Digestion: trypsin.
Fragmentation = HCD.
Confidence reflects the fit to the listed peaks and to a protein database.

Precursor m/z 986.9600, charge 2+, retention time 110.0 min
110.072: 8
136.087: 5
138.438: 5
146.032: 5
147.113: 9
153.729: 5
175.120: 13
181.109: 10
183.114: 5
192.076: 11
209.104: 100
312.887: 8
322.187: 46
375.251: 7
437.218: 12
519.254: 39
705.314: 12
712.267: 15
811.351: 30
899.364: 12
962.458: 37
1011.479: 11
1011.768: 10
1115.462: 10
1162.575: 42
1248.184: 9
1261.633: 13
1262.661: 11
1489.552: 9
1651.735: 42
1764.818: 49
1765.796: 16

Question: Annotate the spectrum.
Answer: 209.104 = b2 | 1764.818 = y16 | 322.187 = b3 | 1651.735 = y15 | 1162.575 = y11 | 519.254 = y4 | 962.458 = y9 | 811.351 = b7 | 712.267 = b6 | 175.120 = y1 | 1261.633 = y12 | 705.314 = y6 | 437.218 = b4 | 181.109 = a2 | 110.072 = imm H

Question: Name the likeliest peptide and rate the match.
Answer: AHLDC(+57.02)DVSLGTVADESQR (confidence 99%)

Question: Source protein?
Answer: DBF4-type zinc finger-containing protein 2 (ZDBF2, Q9HCK1), residues 624 to 641.

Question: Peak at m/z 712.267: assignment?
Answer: The ion at m/z 712.267 is b6, corresponding to the first 6 residues (AHLDCD), charge 1+.

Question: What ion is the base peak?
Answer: At m/z 209.104 the ion is b2, which denotes the first 2 residues (AH), charge 1+.

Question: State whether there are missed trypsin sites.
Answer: No.